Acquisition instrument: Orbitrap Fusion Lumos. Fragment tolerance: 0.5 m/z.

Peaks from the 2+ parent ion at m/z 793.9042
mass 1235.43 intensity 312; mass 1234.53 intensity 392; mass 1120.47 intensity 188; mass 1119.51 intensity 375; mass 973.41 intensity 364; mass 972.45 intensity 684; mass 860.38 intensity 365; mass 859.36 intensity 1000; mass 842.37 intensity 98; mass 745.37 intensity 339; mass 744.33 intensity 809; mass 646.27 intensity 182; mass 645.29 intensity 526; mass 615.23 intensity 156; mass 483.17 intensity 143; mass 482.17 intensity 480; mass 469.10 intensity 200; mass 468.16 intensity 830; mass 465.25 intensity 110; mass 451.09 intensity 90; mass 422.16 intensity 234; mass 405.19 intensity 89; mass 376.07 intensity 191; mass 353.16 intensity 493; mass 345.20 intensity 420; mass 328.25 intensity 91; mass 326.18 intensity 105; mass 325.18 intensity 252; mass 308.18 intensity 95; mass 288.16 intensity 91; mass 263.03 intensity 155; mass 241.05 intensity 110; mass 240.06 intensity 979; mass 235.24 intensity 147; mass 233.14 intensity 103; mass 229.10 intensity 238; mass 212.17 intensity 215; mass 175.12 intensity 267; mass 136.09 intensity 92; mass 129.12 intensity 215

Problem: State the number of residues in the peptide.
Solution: It contains 13 residues.

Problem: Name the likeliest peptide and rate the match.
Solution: (-nh3)-QQIDFLDVYHGLR (99%)

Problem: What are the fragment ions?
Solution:
- imm(Y), 136.09
- y1, 175.12
- a2, 212.17
- b2, 240.06
- y2, 288.16
- a3, 325.18
- y3, 345.20
- b3, 353.16
- b4-NH3, 451.09
- y4-NH3, 465.25
- b4, 468.16
- b4 iso1, 469.10
- y4, 482.17
- y4 iso1, 483.17
- b5, 615.23
- y5, 645.29
- y5 iso1, 646.27
- y6, 744.33
- y6 iso1, 745.37
- y7-NH3, 842.37
- y7, 859.36
- y7 iso1, 860.38
- y8, 972.45
- y8 iso1, 973.41
- y9, 1119.51
- y9 iso1, 1120.47
- y10, 1234.53
- y10 iso1, 1235.43